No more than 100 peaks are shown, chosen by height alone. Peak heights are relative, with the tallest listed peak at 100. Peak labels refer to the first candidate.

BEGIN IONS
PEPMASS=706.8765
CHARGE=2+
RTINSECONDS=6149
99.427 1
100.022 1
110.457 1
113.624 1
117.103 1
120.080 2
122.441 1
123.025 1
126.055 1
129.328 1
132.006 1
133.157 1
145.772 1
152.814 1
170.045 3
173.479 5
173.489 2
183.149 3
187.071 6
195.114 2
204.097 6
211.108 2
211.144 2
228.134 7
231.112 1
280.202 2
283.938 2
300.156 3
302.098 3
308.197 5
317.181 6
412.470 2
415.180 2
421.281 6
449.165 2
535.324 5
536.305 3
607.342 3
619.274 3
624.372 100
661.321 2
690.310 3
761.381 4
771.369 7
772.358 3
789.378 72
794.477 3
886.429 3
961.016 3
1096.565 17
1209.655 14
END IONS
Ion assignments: 204.097: y2 +NA, 317.181: y3 +L, 624.372: y6 +PPI, 794.477: y8 +GL, 228.134: b2 +VQ, 619.274: b5 +FDE, 789.378: b7 +GL, 886.429: b8 +P, 1096.565: b10 +PI, 1209.655: b11 +L, 187.071: y2-NH3, 300.156: y3-NH3, 607.342: y6-NH3, 211.108: b2-NH3, 771.369: b7-H2O, 772.358: b7-NH3, 761.381: a7, 183.149: LP-CO internal, 195.114: PP internal, 211.144: LP internal, 302.098: DEG internal, 308.197: LPP internal, 415.180: DEGL internal, 421.281: LPPI internal, 449.165: FDEG internal, 535.324: PPILN internal, 120.080: imm F
Proposed sequence: VQFDEGLPPILNA (99%)
Modified residues: none
Intensity explained: 88%
Bonds covered: 6 of 12
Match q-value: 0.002
Protein's organism: Homo sapiens
Observed mass: 1411.738 Da

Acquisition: Sample: Homo sapiens. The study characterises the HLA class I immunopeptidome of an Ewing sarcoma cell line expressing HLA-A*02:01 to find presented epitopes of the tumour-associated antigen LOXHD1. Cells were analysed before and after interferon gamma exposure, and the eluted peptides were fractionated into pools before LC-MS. HLA-I complexes from SK-N-MC/HLA-A*02:01 cells were immunoprecipitated (bb7.2 then w6/32) and acid-eluted. Peptides were fractionated on monolithic C18 RP-HPLC into pools, then analysed label-free on an Orbitrap Fusion. Recorded for this sample: run type: fraction series; strain: SK-N-MC expressing HLA-A*02:01; material: cells; health: Ewing sarcoma; treatment: untreated; extract: HLA class I peptides (bb7.2 immunoprecipitation); fraction: 3. Enzyme: none (no digestion step). Spectra from Orbitrap Fusion.